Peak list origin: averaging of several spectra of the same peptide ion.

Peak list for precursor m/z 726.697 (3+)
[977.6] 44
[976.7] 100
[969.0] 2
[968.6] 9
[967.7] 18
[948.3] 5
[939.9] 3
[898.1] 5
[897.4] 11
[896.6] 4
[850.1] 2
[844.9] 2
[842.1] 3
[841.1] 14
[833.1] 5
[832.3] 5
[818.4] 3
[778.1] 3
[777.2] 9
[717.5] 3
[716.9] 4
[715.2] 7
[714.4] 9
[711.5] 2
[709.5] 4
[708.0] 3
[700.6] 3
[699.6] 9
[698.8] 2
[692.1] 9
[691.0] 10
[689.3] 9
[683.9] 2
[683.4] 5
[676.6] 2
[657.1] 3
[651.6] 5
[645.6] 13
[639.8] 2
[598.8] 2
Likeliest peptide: IIGTLQNSAEFADAFHC[Carbamidomethyl]RK
Confidence in the match: good, 90%
Not ruled out: nothing close
Chemical formula: C95H148N28O29S | Monoisotopic mass: 2177.0688 Da | Matched intensity: 47% | Organism: Rattus norvegicus
Labelled peaks:
[977.6] 44 = none
[976.7] 100 = y17^2+
[969.0] 2 = none
[968.6] 9 = none
[967.7] 18 = y17-H2O^2+
[948.3] 5 = none
[939.9] 3 = none
[898.1] 5 = none
[897.4] 11 = y15^2+
[896.6] 4 = none
[850.1] 2 = none
[844.9] 2 = none
[842.1] 3 = none
[841.1] 14 = y14^2+
[833.1] 5 = none
[832.3] 5 = none
[818.4] 3 = y6
[778.1] 3 = none
[777.2] 9 = y13^2+
[717.5] 3 = none
[716.9] 4 = none
[715.2] 7 = none
[714.4] 9 = none
[711.5] 2 = none
[709.5] 4 = none
[708.0] 3 = none
[700.6] 3 = none
[699.6] 9 = none
[698.8] 2 = none
[692.1] 9 = none
[691.0] 10 = none
[689.3] 9 = y18^3+
[683.9] 2 = none
[683.4] 5 = none
[676.6] 2 = none
[657.1] 3 = none
[651.6] 5 = none
[645.6] 13 = none
[639.8] 2 = none
[598.8] 2 = none

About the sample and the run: The sample derives from Rattus norvegicus. Fragmentation technique: CID. Low-resolution MS/MS; allow 0.5 m/z on fragment masses.